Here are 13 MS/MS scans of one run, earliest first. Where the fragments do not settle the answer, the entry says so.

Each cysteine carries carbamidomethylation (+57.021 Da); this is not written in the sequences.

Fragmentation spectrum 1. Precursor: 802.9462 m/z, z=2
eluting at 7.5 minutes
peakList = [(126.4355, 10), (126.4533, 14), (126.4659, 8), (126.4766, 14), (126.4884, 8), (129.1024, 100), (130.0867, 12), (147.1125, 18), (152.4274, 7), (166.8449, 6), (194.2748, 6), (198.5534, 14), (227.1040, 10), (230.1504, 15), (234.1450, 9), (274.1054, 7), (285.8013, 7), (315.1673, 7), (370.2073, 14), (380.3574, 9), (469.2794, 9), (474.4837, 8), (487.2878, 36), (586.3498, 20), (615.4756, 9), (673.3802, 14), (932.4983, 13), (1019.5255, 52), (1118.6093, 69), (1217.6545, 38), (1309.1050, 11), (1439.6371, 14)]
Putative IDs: {"TGTKVVSGDKSGEIVK": 0.90}
Calculated monoisotopic mass: 1603.8781 Da
Precursor error: -0.2 ppm
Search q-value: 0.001
From protein: Dihydrolipoyl dehydrogenase (SMACR_08297, A0A8S8ZJB7)
Species: Sordaria macrospora
Peak annotations: {"y1": 147.1125, "y9": 932.4983, "y10": 1019.5255, "y11": 1118.6093, "y12": 1217.6545, "b5": 487.2878, "b6": 586.3498, "b7": 673.3802, "y1-H2O": 129.1024, "y1-NH3": 130.0867, "b4-H2O": 370.2073, "b5-H2O": 469.2794}

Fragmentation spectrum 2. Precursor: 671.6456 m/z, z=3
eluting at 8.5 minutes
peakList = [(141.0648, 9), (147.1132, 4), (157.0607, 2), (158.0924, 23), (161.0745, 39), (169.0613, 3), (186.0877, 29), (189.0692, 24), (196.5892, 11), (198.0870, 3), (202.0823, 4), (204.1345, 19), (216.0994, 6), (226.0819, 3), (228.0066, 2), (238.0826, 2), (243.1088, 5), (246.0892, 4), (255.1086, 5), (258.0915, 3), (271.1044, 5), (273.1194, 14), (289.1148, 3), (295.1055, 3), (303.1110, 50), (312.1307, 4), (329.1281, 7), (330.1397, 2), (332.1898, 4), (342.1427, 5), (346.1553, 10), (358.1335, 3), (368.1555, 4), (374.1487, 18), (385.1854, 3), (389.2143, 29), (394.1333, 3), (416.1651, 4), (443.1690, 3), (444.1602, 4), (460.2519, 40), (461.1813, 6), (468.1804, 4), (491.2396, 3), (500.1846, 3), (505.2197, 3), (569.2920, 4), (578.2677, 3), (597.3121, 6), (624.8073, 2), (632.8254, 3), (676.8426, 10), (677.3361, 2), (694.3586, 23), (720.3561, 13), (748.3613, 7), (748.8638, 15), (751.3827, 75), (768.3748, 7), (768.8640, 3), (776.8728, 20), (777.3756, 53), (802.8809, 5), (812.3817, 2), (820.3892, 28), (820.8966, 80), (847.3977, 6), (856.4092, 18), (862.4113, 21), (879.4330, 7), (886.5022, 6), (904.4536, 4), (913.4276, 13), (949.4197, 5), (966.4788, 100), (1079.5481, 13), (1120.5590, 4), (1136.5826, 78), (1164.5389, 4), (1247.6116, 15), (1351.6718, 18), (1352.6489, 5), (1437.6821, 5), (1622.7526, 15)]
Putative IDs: {"GMNASGGSSQGLSQGPHAGQGK": 0.99}
Calculated monoisotopic mass: 2011.9130 Da
Precursor error: +1.0 ppm
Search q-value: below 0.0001
From protein: Uncharacterized protein (SMACR_01240, A0A8S8ZG55)
Species: Sordaria macrospora
Peak annotations: {"y1": 147.1132, "y2": 204.1345, "y3": 332.1898, "y4": 389.2143, "y5": 460.2519, "y6": 597.3121, "y7": 694.3586, "y8": 751.3827, "y9": 879.4330, "y10": 966.4788, "y11": 1079.5481, "y12": 1136.5826, "y13²⁺": 632.8254, "y14": 1351.6718, "y16²⁺": 748.3613, "y17²⁺": 776.8728, "y18²⁺": 820.3892, "b2": 189.0692, "b3": 303.1110, "b4": 374.1487, "b5": 461.1813, "y7-NH3": 677.3361, "y9-NH3": 862.4113, "y13-NH3": 1247.6116, "y17-NH3²⁺": 768.3748, "y18-NH3": 1622.7526, "y19-NH3²⁺": 847.3977, "b5-H2O": 443.1690, "b5-NH3": 444.1602, "b6-H2O": 500.1846, "a2": 161.0745, "a4": 346.1553, "internal NA-CO": 158.0924, "internal NA": 186.0877, "internal SQ-H2O": 198.0870, "internal SGG": 202.0823, "internal SQ": 216.0994, "internal GQG": 243.1088, "internal MN": 246.0892, "internal NAS-H2O": 255.1086, "internal NAS": 273.1194, "internal SGGS": 289.1148, "internal NASG": 330.1397, "internal PHAGQ": 491.2396}

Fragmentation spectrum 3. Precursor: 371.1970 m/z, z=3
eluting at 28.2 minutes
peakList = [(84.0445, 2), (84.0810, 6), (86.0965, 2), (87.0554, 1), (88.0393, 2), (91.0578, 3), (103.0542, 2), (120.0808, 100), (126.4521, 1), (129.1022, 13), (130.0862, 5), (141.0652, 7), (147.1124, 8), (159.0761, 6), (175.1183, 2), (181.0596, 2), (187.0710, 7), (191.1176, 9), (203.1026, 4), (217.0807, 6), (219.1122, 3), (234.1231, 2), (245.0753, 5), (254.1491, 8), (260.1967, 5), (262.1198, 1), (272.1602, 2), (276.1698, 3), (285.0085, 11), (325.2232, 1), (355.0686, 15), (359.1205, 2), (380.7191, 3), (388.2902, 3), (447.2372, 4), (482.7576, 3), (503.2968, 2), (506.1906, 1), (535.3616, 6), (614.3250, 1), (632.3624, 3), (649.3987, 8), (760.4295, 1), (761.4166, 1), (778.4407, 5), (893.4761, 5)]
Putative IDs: {"FADENFKLK": 0.99}
Calculated monoisotopic mass: 1110.5710 Da
Precursor error: -1.6 ppm
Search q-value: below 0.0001
From protein: Peptidyl-prolyl cis-trans isomerase (SMACR_07541, A0A8S8ZZB6)
Species: Sordaria macrospora
Peak annotations: {"y1": 147.1124, "y2": 260.1967, "y3": 388.2902, "y4": 535.3616, "y5": 649.3987, "y6": 778.4407, "y7": 893.4761, "y7²⁺": 447.2372, "y8²⁺": 482.7576, "b2": 219.1122, "y1-H2O": 129.1022, "y1-NH3": 130.0862, "y6-H2O": 760.4295, "y6-NH3": 761.4166, "y6-H2O²⁺": 380.7191, "a2": 191.1176, "internal AD-CO": 159.0761, "internal AD": 187.0710, "internal DE-CO": 217.0807, "internal NF-CO": 234.1231, "internal DE": 245.0753, "internal NF": 262.1198, "internal FK": 276.1698, "internal DEN": 359.1205, "internal NFKL": 503.2968, "internal DENF": 506.1906, "immonium E-H2O": 84.0445, "immonium K-NH3": 84.0810, "immonium L/I": 86.0965, "immonium N": 87.0554, "immonium D": 88.0393, "immonium F": 120.0808}

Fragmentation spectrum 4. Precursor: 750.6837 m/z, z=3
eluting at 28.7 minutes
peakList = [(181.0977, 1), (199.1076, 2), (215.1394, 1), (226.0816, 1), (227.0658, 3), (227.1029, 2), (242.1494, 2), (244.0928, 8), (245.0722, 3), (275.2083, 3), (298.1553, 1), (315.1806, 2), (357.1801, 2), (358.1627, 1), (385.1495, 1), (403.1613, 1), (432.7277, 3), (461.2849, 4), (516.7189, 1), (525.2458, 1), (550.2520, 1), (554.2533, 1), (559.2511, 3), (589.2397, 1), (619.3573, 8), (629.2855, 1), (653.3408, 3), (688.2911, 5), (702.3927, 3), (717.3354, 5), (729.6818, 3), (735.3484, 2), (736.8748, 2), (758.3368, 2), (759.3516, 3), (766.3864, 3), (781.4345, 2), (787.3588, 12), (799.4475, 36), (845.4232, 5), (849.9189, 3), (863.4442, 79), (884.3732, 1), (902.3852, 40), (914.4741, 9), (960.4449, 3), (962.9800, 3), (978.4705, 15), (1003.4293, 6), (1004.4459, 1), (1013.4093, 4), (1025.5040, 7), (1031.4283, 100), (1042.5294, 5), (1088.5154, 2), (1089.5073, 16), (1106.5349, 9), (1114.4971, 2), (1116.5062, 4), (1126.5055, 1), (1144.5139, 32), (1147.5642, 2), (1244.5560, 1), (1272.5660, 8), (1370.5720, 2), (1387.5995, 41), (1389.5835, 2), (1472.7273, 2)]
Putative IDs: {"SGEEREVDEIQDPM(ox)GTWKK": 0.99}
Calculated monoisotopic mass: 2249.0270 Da
Precursor error: +1.0 ppm
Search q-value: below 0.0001
From protein: 5-oxoprolinase (SMACR_03136, A0A8S8ZXX1)
Species: Sordaria macrospora
Peak annotations: {"y2": 275.2083, "y3": 461.2849, "y5": 619.3573, "y6": 766.3864, "y7": 863.4442, "y8": 978.4705, "y9": 1106.5349, "b5": 559.2511, "b6": 688.2911, "b7": 787.3588, "b8": 902.3852, "b9": 1031.4283, "b10": 1144.5139, "b11": 1272.5660, "b12": 1387.5995, "y6-CH4SO": 702.3927, "y7-CH4SO": 799.4475, "y8-CH4SO": 914.4741, "y9-CH4SO": 1042.5294, "y9-H2O": 1088.5154, "y9-NH3": 1089.5073, "b8-H2O": 884.3732, "b9-H2O": 1013.4093, "b10-H2O": 1126.5055, "b12-NH3": 1370.5720, "a9": 1003.4293, "internal IQ": 242.1494, "internal QD": 244.0928, "internal WK": 315.1806, "internal IQD": 357.1801, "internal DEI": 358.1627, "internal PM(ox)GTWK": 717.3354}

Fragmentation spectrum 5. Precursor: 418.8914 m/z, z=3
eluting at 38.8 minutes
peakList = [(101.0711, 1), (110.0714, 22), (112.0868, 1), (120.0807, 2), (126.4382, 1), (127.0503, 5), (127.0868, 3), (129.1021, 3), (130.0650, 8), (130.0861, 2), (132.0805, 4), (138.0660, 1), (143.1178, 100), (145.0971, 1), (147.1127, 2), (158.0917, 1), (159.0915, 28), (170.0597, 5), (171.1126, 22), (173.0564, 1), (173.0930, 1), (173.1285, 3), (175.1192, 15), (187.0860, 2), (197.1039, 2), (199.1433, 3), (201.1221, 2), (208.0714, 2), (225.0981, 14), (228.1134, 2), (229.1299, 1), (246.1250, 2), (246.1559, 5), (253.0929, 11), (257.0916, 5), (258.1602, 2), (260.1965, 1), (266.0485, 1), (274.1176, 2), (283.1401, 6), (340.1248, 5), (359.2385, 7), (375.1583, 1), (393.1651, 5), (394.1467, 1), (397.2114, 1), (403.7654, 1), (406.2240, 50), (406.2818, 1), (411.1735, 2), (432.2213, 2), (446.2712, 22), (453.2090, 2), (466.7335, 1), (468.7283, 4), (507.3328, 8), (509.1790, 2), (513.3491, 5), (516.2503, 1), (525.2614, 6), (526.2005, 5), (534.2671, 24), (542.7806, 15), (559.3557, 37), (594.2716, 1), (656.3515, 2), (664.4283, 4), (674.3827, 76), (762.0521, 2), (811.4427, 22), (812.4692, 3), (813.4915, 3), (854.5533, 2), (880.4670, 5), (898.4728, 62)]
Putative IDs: {"AVWSHDLSLAR": 0.99}
Calculated monoisotopic mass: 1253.6517 Da
Precursor error: +0.6 ppm
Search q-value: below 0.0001
From protein: Cellobiose dehydrogenase-like cytochrome domain-containing protein (SMACR_06841, A0A8S8ZHS2)
Species: Sordaria macrospora
Peak annotations: {"y1": 175.1192, "y2": 246.1559, "y3": 359.2385, "y4": 446.2712, "y5": 559.3557, "y6": 674.3827, "y7": 811.4427, "y7²⁺": 406.2240, "y8": 898.4728, "y9²⁺": 542.7806, "b2": 171.1126, "y1-NH3": 158.0917, "y2-NH3": 229.1299, "y8-H2O": 880.4670, "y9-NH3²⁺": 534.2671, "a2": 143.1178, "internal LS-CO": 173.1285, "internal SH-CO": 197.1039, "internal LS": 201.1221, "internal SH": 225.0981, "internal WS-CO": 246.1250, "internal HD": 253.0929, "internal WS": 274.1176, "internal SHD": 340.1248, "internal SHDL": 453.2090, "internal WSHD": 526.2005, "immonium H": 110.0714, "immonium R-NH3": 112.0868, "immonium W": 159.0915}

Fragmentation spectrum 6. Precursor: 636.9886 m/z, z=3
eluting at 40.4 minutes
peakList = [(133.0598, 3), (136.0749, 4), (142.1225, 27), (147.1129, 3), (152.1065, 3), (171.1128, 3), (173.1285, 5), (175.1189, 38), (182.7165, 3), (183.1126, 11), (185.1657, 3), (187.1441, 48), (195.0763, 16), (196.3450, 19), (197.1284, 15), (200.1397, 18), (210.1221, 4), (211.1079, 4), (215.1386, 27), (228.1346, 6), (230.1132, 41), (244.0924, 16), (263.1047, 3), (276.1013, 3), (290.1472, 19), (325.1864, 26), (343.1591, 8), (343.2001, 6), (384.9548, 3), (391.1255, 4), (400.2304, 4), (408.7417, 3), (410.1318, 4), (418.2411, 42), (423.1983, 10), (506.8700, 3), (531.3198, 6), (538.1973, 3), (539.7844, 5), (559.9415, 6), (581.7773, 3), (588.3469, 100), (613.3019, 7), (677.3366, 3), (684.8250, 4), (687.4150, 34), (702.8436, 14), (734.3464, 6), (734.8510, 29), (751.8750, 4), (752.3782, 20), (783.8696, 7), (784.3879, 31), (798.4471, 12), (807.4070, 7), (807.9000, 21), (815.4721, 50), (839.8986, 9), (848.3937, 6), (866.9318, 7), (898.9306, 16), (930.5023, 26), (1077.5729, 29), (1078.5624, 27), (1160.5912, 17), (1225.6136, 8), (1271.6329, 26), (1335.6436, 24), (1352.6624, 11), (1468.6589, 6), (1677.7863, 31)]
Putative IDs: {"ITQVDQM(ox)FDQVGIKDR": 0.99}
Calculated monoisotopic mass: 1907.9411 Da
Precursor error: +1.5 ppm
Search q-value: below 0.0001
From protein: Succinate dehydrogenase [ubiquinone] flavoprotein subunit, mitochondrial (SMACR_01605, A0A8S9A099)
Species: Sordaria macrospora
Peak annotations: {"y1": 175.1189, "y2": 290.1472, "y3": 418.2411, "y4": 531.3198, "y5": 588.3469, "y6": 687.4150, "y7": 815.4721, "y8": 930.5023, "y9": 1077.5729, "y11": 1352.6624, "y12²⁺": 734.3464, "b2": 215.1386, "b3": 343.2001, "y3-H2O": 400.2304, "y7-NH3": 798.4471, "y11-NH3": 1335.6436, "y14-NH3": 1677.7863, "b2-H2O": 197.1284, "b3-H2O": 325.1864, "a2": 187.1441, "internal GI": 171.1128, "internal QV-CO": 200.1397, "internal QV": 228.1346, "internal TQ": 230.1132, "internal DQ": 244.0924, "internal FD": 263.1047, "internal QM(ox)": 276.1013, "internal QVD": 343.1591, "internal DQM(ox)": 391.1255, "internal DQM(ox)F": 538.1973}

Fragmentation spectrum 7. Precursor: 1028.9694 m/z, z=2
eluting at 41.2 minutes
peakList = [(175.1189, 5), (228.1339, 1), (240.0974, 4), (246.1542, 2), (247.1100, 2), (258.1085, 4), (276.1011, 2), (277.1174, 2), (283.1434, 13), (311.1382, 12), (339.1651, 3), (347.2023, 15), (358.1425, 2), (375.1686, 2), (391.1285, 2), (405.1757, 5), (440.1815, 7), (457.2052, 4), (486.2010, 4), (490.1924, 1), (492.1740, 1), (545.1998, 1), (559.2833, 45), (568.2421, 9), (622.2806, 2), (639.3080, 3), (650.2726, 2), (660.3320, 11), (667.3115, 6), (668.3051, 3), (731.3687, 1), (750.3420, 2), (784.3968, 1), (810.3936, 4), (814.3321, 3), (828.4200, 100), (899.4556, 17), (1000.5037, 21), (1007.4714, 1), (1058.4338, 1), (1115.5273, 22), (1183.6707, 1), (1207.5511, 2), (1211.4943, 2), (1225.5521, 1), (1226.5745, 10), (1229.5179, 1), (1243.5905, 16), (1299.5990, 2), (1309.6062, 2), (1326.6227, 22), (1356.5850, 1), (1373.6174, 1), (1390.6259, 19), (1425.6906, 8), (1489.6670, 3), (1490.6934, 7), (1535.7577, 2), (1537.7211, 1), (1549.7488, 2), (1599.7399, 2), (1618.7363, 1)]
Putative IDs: {"YFEQVM(ox)QDTAPATPDTAR": 0.99}
Calculated monoisotopic mass: 2055.9208 Da
Precursor error: +1.7 ppm
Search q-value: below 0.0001
From protein: Cytochrome P450 (SMACR_07502, A0A8S8ZDS4)
Species: Sordaria macrospora
Peak annotations: {"y1": 175.1189, "y2": 246.1542, "y3": 347.2023, "y5": 559.2833, "y6": 660.3320, "y7": 731.3687, "y8": 828.4200, "y9": 899.4556, "y10": 1000.5037, "y11": 1115.5273, "y12": 1243.5905, "y13": 1390.6259, "b2": 311.1382, "b3": 440.1815, "b4": 568.2421, "b5": 667.3115, "b6": 814.3321, "b10": 1229.5179, "y12-NH3": 1226.5745, "y13-CH4SO": 1326.6227, "y13-NH3": 1373.6174, "y14-CH4SO": 1425.6906, "y15-H2O": 1599.7399, "b5-NH3": 650.2726, "b6-CH4SO": 750.3420, "b10-H2O": 1211.4943, "a2": 283.1434, "internal QV": 228.1339, "internal EQ-H2O": 240.0974, "internal VM(ox)": 247.1100, "internal EQ": 258.1085, "internal M(ox)Q": 276.1011, "internal FE": 277.1174, "internal QVM(ox)": 375.1686, "internal M(ox)QD": 391.1285, "internal FEQ": 405.1757, "internal VM(ox)QD": 490.1924, "internal M(ox)QDT": 492.1740}

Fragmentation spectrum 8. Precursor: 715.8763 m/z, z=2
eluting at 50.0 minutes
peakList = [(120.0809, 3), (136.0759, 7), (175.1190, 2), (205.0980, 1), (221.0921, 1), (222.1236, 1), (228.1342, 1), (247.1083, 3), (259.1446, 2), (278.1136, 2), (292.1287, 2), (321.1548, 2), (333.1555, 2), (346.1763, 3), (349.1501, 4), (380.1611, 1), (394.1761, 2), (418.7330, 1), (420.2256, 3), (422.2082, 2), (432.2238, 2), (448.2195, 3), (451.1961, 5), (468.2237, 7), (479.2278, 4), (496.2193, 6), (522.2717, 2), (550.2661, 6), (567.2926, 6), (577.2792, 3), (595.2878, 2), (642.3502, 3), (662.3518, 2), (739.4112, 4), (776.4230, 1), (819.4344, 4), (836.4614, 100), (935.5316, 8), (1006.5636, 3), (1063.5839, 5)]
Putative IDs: {"FGYGAVPPPQIER": 0.99}
Calculated monoisotopic mass: 1429.7354 Da
Precursor error: +1.8 ppm
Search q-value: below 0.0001
From protein: Protein transport protein sec16 (SMACR_02664, A0A8S9A4I7)
Species: Sordaria macrospora
Peak annotations: {"y1": 175.1190, "y5": 642.3502, "y6": 739.4112, "y7": 836.4614, "y7²⁺": 418.7330, "y8": 935.5316, "y9": 1006.5636, "y10": 1063.5839, "b2": 205.0980, "b5": 496.2193, "b6": 595.2878, "y7-NH3": 819.4344, "b6-H2O": 577.2792, "a5": 468.2237, "a6": 567.2926, "internal GY": 221.0921, "internal GAV": 228.1342, "internal GYG": 278.1136, "internal YGA": 292.1287, "internal GYGA": 349.1501, "internal PPPQ": 420.2256, "internal PPPQIE": 662.3518, "immonium F": 120.0809, "immonium Y": 136.0759}

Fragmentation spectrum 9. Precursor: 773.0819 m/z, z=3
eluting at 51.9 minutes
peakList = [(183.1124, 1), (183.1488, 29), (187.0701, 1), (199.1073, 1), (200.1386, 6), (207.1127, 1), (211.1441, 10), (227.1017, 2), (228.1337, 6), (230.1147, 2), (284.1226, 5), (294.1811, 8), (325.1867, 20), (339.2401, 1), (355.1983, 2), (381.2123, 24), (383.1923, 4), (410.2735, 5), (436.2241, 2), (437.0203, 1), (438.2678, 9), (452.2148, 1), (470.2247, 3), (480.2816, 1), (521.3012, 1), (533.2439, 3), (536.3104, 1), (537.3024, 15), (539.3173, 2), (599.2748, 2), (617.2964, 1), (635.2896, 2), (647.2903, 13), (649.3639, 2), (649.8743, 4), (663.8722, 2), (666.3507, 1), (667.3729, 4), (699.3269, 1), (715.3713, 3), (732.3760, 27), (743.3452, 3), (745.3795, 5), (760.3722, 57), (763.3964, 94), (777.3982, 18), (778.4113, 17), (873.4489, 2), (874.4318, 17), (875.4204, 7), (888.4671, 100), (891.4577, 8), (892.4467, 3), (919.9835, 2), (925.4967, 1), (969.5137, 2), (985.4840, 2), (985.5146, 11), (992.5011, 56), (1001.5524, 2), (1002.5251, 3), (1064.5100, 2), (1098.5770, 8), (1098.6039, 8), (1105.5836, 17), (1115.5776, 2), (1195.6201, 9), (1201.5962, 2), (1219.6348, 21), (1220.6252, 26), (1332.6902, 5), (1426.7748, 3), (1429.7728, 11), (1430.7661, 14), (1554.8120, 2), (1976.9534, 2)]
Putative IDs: {"GGFRDNLKPINITQPEGVSFK": 0.99}
Calculated monoisotopic mass: 2316.2226 Da
Precursor error: +0.5 ppm
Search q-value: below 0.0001
From protein: Amine oxidase (SMACR_00731, A0A8S9A3S4)
Species: Sordaria macrospora
Peak annotations: {"y2": 294.1811, "y3": 381.2123, "y4": 480.2816, "y5": 537.3024, "y6": 666.3507, "y7": 763.3964, "y8": 891.4577, "y9": 992.5011, "y10": 1105.5836, "y11": 1219.6348, "y13": 1429.7728, "b5": 533.2439, "b6": 647.2903, "b7": 760.3722, "b8": 888.4671, "b9": 985.5146, "b10": 1098.6039, "b13": 1426.7748, "y7-H2O": 745.3795, "y8-H2O": 873.4489, "y8-NH3": 874.4318, "b7-NH3": 743.3452, "b8-NH3²⁺": 436.2241, "b11-NH3": 1195.6201, "a7": 732.3760, "internal PI-CO": 183.1488, "internal EG": 187.0701, "internal PE-CO": 199.1073, "internal NL-CO": 200.1386, "internal PI": 211.1441, "internal PE": 227.1017, "internal NL": 228.1337, "internal TQ": 230.1147, "internal PEG": 284.1226, "internal PIN": 325.1867, "internal LKP": 339.2401, "internal PEGV": 383.1923, "internal PINI": 438.2678, "internal PEGVS": 470.2247, "internal PINIT": 539.3173, "internal PEGVSF": 617.2964, "internal PINITQ": 667.3729, "y13 iso1": 1430.7661}

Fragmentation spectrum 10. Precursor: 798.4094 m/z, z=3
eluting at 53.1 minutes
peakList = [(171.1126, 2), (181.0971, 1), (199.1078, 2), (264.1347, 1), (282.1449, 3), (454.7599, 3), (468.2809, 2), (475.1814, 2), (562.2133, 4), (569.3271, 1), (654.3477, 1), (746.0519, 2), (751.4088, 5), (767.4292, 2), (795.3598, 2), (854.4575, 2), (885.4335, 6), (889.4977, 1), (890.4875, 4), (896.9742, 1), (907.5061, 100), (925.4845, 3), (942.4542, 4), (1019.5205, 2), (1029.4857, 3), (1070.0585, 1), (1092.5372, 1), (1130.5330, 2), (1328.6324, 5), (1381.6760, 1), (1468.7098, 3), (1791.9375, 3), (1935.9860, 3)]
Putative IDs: {"ASPTTSGPLISPFDDPPPRPTSR": 0.60, "none of these": 0.40}
Peak annotations: {"y8": 907.5061, "y12": 1381.6760, "y13": 1468.7098, "y16": 1791.9375, "y18": 1935.9860, "b10": 925.4845, "y8-H2O": 889.4977, "y8-NH3": 890.4875, "internal PT-CO": 171.1126, "internal PT-H2O": 181.0971, "internal PT": 199.1078, "internal PFDD": 475.1814}

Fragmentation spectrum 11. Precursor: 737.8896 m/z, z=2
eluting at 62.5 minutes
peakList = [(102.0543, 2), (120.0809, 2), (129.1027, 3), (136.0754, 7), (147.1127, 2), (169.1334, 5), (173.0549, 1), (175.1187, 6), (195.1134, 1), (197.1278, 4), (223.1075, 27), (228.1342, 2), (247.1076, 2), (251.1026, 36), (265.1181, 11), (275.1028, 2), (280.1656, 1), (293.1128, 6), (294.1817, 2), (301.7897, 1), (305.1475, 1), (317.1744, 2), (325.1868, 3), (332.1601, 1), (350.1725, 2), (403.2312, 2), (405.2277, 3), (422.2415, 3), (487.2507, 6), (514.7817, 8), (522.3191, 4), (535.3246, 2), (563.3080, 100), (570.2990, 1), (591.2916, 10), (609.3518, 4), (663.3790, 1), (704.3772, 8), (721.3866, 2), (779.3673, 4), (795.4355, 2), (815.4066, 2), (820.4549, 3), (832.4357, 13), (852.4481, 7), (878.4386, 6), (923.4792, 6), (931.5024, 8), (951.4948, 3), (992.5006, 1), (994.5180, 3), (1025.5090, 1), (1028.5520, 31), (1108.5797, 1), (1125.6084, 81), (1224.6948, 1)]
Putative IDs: {"SYVPPVQIGEVMR": 0.99}
Calculated monoisotopic mass: 1473.7650 Da
Precursor error: -0.2 ppm
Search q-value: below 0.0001
From protein: Dehydrogenase FUB6 (SMACR_08726, A0A8S8ZAX0)
Species: Sordaria macrospora
Peak annotations: {"y1": 175.1187, "y3": 405.2277, "y5": 591.2916, "y6": 704.3772, "y7": 832.4357, "y8": 931.5024, "y9": 1028.5520, "y9²⁺": 514.7817, "y10": 1125.6084, "y10²⁺": 563.3080, "b2": 251.1026, "b3": 350.1725, "y7-NH3": 815.4066, "y10-NH3": 1108.5797, "b3-H2O": 332.1601, "a2": 223.1075, "internal VP-CO": 169.1334, "internal PP": 195.1134, "internal VP": 197.1278, "internal VQ": 228.1342, "internal VPP": 294.1817, "internal PVQ": 325.1868, "internal PPVQ": 422.2415, "internal PPVQI": 535.3246, "immonium E": 102.0543, "immonium Y": 136.0754}
Another precursor seems to contribute: LGEHNIDVLEGNEQFINAAK/3 at m/z 737.71, with y1 147.1127, y4 403.2312, y6 663.3790, b7 779.3673, b8 878.4386

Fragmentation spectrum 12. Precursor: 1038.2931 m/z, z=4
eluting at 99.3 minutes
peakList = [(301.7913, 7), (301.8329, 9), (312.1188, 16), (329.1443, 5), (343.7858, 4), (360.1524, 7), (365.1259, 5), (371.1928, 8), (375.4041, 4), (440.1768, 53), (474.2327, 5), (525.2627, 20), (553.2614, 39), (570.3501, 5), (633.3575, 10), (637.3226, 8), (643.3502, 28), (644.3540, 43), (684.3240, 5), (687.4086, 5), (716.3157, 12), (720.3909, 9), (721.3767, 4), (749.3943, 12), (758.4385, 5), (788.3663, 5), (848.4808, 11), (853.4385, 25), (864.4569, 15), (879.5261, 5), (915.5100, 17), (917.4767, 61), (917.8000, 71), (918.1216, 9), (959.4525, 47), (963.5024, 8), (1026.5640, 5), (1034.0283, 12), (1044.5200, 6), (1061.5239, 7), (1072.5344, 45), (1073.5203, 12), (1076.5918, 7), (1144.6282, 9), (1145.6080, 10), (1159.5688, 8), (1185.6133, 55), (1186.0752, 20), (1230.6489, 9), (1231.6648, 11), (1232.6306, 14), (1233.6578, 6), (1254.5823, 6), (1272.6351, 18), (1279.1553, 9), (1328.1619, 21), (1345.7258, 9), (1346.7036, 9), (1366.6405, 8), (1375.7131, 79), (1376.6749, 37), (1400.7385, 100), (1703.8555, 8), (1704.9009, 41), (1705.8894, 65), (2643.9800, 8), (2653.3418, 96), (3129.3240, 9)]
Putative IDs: {"(pyro)-QAEQIYKDIISKPPSVTSDAAVREYETALVNLGELYR": 0.90}
Calculated monoisotopic mass: 4149.1270 Da
Precursor error: +3.9 ppm
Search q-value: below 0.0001
From protein: PCI domain-containing protein (SMACR_02340, A0A8S8ZYV4)
Species: Sordaria macrospora
Peak annotations: {"y5": 637.3226, "y7": 864.4569, "y9": 1076.5918, "y18²⁺": 1034.0283, "y24": 2653.3418, "y25²⁺": 1375.7131, "y25³⁺": 917.4767, "y31³⁺": 1145.6080, "b3": 312.1188, "b4": 440.1768, "b5": 553.2614, "b6": 716.3157, "b8": 959.4525, "b9": 1072.5344, "b10": 1185.6133, "b11": 1272.6351, "b12": 1400.7385, "b13²⁺": 749.3943, "y11-NH3": 1231.6648, "b23-NH3²⁺": 1232.6306, "a5": 525.2627, "internal AEQ": 329.1443, "internal EQI": 371.1928}

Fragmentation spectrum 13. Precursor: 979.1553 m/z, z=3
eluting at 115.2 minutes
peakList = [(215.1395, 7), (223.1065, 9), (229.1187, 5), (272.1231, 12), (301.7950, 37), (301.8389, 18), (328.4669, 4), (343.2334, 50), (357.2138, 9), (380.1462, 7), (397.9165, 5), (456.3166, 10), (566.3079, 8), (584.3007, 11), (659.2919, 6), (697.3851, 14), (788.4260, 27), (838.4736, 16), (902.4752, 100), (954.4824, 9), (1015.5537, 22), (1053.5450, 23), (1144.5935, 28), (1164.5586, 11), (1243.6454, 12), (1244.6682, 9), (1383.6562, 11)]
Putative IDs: {"VGDIGAAIQEVMESYEVEINGQM(ox)LPVK": 0.90}
Calculated monoisotopic mass: 2934.4355 Da
Precursor error: +2.9 ppm
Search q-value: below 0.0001
From protein: Methionine aminopeptidase 2 (SMACR_05580, A0A8S8ZGL3)
Species: Sordaria macrospora
Peak annotations: {"y3": 343.2334, "y4": 456.3166, "y7": 788.4260, "y8": 902.4752, "y9": 1015.5537, "y10": 1144.5935, "b3": 272.1231, "b7": 584.3007, "b8": 697.3851, "b10": 954.4824, "b11": 1053.5450, "y8-CH4SO": 838.4736, "b14-NH3": 1383.6562, "internal DI": 229.1187, "internal ESY": 380.1462}

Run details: Sampled organism(s): Sordaria macrospora. Protease: trypsin.